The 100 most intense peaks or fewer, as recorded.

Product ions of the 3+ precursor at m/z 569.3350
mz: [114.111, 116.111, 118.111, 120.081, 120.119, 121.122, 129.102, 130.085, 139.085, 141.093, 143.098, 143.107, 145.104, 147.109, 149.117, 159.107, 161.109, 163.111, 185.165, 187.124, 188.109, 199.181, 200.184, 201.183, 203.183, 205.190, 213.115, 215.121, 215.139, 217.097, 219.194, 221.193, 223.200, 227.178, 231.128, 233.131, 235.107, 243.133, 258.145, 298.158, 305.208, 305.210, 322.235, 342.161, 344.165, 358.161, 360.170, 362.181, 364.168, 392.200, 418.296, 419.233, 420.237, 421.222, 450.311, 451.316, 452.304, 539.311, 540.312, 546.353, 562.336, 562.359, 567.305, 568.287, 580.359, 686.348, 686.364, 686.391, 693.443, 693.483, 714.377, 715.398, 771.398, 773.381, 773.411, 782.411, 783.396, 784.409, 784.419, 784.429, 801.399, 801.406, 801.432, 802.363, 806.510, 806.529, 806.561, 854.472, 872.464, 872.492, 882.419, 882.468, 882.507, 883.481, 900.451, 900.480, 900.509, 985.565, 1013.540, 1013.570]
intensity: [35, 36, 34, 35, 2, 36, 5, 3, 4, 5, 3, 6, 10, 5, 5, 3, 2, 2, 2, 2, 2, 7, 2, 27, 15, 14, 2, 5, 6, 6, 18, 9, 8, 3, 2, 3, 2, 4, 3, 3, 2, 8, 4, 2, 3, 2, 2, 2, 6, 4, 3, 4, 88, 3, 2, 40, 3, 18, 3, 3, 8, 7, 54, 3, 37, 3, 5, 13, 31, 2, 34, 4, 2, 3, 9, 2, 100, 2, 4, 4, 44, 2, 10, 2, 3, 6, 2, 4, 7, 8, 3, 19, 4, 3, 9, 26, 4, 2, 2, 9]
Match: (itraq8)-DFFSVILEK(itraq8) (0.99)
Mods: an iTRAQ 8-plex tag on the N-terminus and an iTRAQ 8-plex tag on K9
Monoisotopic mass: 1704.9912 Da
Mass error: -4.7 ppm
Bonds covered: 8 of 8
Precursor neutral mass: 1704.983 Da
Peak identities:
114.111	tag reporter
116.111	tag reporter
118.111	tag reporter
120.119	tag reporter
121.122	tag reporter
215.139	internal LE-CO
217.097	internal FS-H2O
235.107	internal FS
243.133	internal LE
305.210	cleaved tag
420.237	b1
451.316	y1
539.311	a2
540.312	a2 iso1
567.305	b2
580.359	y2
693.443	y3
714.377	b3
773.411	a4
783.396	b4-H2O
801.406	b4
806.529	y4
882.468	b5-H2O
900.480	b5
985.565	a6
1013.570	b6

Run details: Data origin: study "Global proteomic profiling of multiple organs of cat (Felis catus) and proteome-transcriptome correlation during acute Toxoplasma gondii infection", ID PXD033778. In terms of species, the sample is from Felis catus. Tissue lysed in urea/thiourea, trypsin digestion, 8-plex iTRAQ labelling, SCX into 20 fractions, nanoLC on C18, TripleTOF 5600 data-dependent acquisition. Sample details: time: 7 days post-infection. Protease for the digest: trypsin. Mass spectrometer used: TripleTOF 5600.